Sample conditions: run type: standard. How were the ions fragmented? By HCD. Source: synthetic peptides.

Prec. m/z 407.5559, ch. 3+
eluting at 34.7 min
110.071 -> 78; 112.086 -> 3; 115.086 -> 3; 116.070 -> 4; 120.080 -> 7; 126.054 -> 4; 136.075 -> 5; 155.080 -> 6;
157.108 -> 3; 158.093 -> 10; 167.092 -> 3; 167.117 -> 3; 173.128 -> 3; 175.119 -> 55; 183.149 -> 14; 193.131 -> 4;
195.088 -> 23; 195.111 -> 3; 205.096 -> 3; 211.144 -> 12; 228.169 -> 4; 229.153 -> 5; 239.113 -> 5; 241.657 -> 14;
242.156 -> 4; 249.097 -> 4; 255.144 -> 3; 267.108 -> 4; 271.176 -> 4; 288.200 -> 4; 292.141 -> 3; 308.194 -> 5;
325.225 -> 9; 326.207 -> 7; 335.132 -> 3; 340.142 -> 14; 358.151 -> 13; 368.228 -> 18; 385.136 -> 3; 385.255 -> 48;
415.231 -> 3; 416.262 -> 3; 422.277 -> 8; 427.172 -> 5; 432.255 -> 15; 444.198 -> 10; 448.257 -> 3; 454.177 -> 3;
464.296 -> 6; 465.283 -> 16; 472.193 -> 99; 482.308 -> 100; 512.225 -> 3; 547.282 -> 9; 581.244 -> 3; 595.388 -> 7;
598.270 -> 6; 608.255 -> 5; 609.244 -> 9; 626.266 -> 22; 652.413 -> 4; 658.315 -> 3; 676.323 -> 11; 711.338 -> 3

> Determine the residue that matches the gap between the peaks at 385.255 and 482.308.
The observed gap, 97.053, agrees with the residue mass of proline (P), 97.053.

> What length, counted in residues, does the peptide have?
11 residues.

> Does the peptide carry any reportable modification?
No, none.

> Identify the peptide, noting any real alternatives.
HGYNPGLPPLR 0.99

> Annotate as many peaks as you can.
- y1, 175.12
- y2, 288.20
- y3, 385.26
- y3(2+), 193.13
- y4, 482.31
- y4(2+), 241.66
- y5, 595.39
- y6, 652.41
- y8(2+), 432.26
- b2, 195.09
- b3, 358.15
- b4, 472.19
- b6, 626.27
- y1-18, 157.11
- y1-17, 158.09
- y2-17, 271.18
- y3-17, 368.23
- y4-18, 464.30
- y4-17, 465.28
- b3-18, 340.14
- b4-18, 454.18
- b6-18, 608.26
- b6-17, 609.24
- a2, 167.09
- a4, 444.20
- a6, 598.27
- PG internal, 155.08
- PP-28 internal, 167.12
- LP-28 internal, 183.15
- PP internal, 195.11
- LP internal, 211.14
- LPP internal, 308.19
- GYN internal, 335.13
- H immonium, 110.07
- R-17 immonium, 112.09
- Y immonium, 136.08

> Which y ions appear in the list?
y1, y2, y3, y4, y5, y6 and y8.

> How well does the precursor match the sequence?
The expected m/z is 407.5560, making the error -0.3 ppm.

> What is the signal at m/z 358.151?
At m/z 358.151: b3, corresponding to the first 3 residues (HGY), charge 1+.

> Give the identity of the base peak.
You are looking at y4 at m/z 482.308, which corresponds to the last 4 residues (PPLR), charge 1+.